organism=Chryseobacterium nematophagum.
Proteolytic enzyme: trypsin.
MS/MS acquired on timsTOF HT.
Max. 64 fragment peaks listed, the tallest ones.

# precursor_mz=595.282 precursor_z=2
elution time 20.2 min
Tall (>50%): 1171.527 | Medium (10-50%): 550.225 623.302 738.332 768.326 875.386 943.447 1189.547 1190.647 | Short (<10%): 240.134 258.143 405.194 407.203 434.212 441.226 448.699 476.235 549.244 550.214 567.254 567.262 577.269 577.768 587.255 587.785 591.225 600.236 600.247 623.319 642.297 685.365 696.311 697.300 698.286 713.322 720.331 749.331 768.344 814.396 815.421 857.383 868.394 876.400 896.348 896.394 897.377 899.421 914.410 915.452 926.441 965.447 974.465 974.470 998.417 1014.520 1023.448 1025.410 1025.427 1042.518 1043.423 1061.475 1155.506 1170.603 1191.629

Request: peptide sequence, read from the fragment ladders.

Precursor (2+) at m/z 595.282: neutral mass 1188.549 Da.

The y series is read from the C-terminus and starts from water plus a proton (19.018):
y 405.194: +386.176 = an unread stretch
y 476.235: +71.041 = A
y 623.302: +147.067 = F
y 738.332: +115.030 = D
y 875.386: +137.054 = H
y 974.465: +99.079 = V
From the end of the y ladder to the whole peptide (MH+): 215.09 = tentatively N + T, or Q + S, order unknown

b ions in order from the N-terminus, measured from a proton (1.007):
b 567.254: +566.247 = an unread stretch
b 914.410: +347.156 = an unread stretch
Delta mass, final b ion to full peptide (MH+ minus water): 257.14 = tentatively A + W, or E + K, or R + T, order unknown

The complement of y 405.194 lies 129.04 from b 914.410: E

These steps get as far as [215.09 Da]VHDFAE[257.14 Da], leaving the gaps open.

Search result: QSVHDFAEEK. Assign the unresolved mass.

215.09 Da is QS, whose residues add up to 215.091.
257.14 Da is EK, whose residues add up to 257.138.
Peptide mass: 1188.541 Da (calculated).

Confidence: 99%
Fragment annotation: y2-H2O+ = 258.143 | y3+ = 405.194 | b4-H2O+ = 434.212 | b8-H2O++ = 448.699 | y4+ = 476.235 | b5-H2O+ = 549.244 | b5-NH3+ = 550.225 | b5+ = 567.254 | y5+ = 623.302 | b6-H2O+ = 696.311 | b6-NH3+ = 697.300 | y6-H2O+ = 720.331 | y6+ = 738.332 | b7-NH3+ = 768.326 | y7-H2O+ = 857.383 | y7+ = 875.386 | b8-H2O+ = 896.394 | b8-NH3+ = 897.377 | b8+ = 914.410 | y8+ = 974.465 | b9-H2O+ = 1025.427 | b9+ = 1043.423 | y9+ = 1061.475 | precursor+ = 1189.547